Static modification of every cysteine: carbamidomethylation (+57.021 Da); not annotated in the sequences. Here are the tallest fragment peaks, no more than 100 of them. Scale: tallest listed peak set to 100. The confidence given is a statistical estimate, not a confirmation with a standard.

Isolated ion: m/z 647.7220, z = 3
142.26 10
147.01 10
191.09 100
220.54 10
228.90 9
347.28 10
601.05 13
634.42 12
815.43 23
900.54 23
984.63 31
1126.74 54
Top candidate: RLAERM[+15.9949]ALVLQGSLLVR (0.60)
Labelled peaks: y9 984.63

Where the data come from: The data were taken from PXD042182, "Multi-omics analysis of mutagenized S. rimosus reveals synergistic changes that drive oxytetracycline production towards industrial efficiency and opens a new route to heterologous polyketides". Origin (species): Streptomyces rimosus subsp. rimosus. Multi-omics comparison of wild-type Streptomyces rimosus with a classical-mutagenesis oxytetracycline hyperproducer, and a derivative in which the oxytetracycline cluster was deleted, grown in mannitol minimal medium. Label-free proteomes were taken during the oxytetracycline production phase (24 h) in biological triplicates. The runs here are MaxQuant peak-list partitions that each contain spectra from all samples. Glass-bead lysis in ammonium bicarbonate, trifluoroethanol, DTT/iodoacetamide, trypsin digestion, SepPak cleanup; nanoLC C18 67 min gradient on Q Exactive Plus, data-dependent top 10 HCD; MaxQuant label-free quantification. Recorded for this sample: material: cells. The protein sample was treated with trypsin for digestion. Charge deconvolution was applied to those fragments whose charge was readable.